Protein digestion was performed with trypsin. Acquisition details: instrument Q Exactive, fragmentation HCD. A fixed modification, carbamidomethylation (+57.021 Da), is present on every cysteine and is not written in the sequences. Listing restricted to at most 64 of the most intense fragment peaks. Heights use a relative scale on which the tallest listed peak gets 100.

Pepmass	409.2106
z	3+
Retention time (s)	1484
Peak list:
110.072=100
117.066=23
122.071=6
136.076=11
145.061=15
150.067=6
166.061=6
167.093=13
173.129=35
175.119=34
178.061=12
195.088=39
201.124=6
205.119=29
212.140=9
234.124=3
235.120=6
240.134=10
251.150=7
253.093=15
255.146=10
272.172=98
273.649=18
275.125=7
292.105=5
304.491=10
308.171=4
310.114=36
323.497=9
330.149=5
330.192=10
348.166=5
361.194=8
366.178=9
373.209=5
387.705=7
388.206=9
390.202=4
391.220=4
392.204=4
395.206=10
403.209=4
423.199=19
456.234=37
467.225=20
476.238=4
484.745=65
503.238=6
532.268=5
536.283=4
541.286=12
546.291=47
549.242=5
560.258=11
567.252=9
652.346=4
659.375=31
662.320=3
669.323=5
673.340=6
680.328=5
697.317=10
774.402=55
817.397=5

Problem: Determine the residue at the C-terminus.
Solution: That is arginine (R).

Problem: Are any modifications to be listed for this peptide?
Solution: None to report.

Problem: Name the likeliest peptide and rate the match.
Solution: GSLGHDIHHPR
Chance of being right: 0.99
Competing matches: none found

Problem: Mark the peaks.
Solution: 110.072 is immonium H; 117.066 is a_2; 145.061 is b_2; 167.093 is int GH-CO; 173.129 is int SL-CO; 175.119 is y_1; 195.088 is int GH; 201.124 is int SL; 205.119 is y_3^2+; 235.120 is int HP; 240.134 is b_3-H2O; 251.150 is int IH; 253.093 is int HD; 255.146 is y_2-NH3; 272.172 is y_2; 273.649 is y_4^2+; 275.125 is b_6-H2O^2+; 308.171 is int LGH; 310.114 is int GHD; 323.497 is y_8^3+; 330.192 is y_5^2+; 361.194 is y_9^3+; 366.178 is int HDI; 387.705 is y_6^2+; 388.206 is int IHH; 390.202 is y_10^3+; 391.220 is y_3-H2O; 392.204 is y_3-NH3; 395.206 is int SLGH; 403.209 is precursor-H2O^3+; 423.199 is int LGHD; 456.234 is y_7^2+; 484.745 is y_8^2+; 503.238 is int HDIH; 541.286 is y_9^2+; 546.291 is y_4; 549.242 is b_6-H2O; 567.252 is b_6; 659.375 is y_5; 662.320 is b_7-H2O; 774.402 is y_6; 817.397 is b_8